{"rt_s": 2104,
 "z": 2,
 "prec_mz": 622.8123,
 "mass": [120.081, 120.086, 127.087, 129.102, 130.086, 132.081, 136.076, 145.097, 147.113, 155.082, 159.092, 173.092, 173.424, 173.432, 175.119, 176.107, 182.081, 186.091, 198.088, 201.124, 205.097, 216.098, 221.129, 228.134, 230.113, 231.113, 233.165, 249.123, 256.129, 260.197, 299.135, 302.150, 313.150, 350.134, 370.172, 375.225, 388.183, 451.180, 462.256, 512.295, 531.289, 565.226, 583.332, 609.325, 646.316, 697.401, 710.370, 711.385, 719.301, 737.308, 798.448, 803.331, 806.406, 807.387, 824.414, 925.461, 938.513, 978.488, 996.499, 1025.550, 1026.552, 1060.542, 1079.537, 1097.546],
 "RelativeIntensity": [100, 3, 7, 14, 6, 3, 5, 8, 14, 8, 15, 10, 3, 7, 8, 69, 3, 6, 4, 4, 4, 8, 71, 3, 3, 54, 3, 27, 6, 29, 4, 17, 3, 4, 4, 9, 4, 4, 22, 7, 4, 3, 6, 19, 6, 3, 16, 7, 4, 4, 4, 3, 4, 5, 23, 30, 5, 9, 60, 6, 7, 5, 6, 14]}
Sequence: FTATNTFSDLK
Assignment confidence: 0.99
PTMs: none | Formula: C56H85N13O19 | Calculated mass: 1243.6085 Da | Precursor mass error: +1.3 ppm | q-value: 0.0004 | Organism: Beta vulgaris | Precursor neutral mass: 1243.610 Da | Residues whose order the peaks leave open: none
Annotation:
  120.08 Imm-F
  221.13 a2
  996.50 y9
  231.11 b2-H2O
  925.46 y8
  260.20 y2
  249.12 b2
  824.41 y7
  462.26 y4
  609.33 y5
  302.15 b3-H2O
  710.37 y6
  1097.55 y10
  129.10 y1-H2O
  147.11 y1
  173.09 int(TA)
  375.23 y3
  978.49 y9-H2O
  155.08 int(TA-H2O)
  145.10 int(TA-CO)
  216.10 int(TN)
  130.09 y1-NH3
  1079.54 y10-H2O
  807.39 y7-NH3
  198.09 int(TN-H2O)
  451.18 int(TFSD)
  806.41 y7-H2O
  388.18 int(TATN)
  350.13 int(FSD)

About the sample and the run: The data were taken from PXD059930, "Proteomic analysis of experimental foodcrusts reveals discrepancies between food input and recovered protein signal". Digestion was done with trypsin. Instrument and fragmentation method: Orbitrap Fusion, HCD.